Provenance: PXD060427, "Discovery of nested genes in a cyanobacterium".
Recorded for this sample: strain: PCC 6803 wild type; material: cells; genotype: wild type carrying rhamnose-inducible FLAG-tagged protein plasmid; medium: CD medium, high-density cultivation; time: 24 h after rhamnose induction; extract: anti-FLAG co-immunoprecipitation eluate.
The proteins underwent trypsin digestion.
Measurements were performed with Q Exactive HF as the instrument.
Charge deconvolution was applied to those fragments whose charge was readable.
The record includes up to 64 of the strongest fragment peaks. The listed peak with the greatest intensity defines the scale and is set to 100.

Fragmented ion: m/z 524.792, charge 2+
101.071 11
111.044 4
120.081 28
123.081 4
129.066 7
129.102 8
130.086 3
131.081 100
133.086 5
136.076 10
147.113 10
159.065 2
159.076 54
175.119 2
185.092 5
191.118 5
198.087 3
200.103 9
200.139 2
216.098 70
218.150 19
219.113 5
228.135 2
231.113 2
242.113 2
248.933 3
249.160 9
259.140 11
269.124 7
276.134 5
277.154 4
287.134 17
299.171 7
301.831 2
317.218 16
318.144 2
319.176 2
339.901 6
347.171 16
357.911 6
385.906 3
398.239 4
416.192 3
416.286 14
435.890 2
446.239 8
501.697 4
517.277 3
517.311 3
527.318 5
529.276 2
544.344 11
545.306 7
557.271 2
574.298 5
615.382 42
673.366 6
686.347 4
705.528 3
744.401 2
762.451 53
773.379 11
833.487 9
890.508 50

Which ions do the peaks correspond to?
147.11 (y1 +K); 218.15 (y2 +A); 317.22 (y3 +V); 416.29 (y4 +V); 544.34 (y5 +Q); 615.38 (y6 +A); 762.45 (y7 +F); 833.49 (y8 +A); 890.51 (y9 +G); 159.08 (b2 +SA); 216.10 (b3 +G); 287.13 (b4 +A); 129.10 (y1-H2O); 130.09 (y1-NH3); 200.14 (y2-H2O); 527.32 (y5-NH3); 198.09 (b3-H2O); 269.12 (b4-H2O); 416.19 (b5-H2O); 131.08 (a2); 259.14 (a4); 129.07 (int AG); 191.12 (int AF-CO); 200.10 (int AQ); 219.11 (int AF); 228.14 (int QV); 276.13 (int GAF); 299.17 (int AQV); 347.17 (int FAQ); 398.24 (int AQVV); 446.24 (int FAQV); 101.07 (imm(Q)); 120.08 (imm(F))

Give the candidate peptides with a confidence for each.
SAGAFAQVVAK (very high, 99%)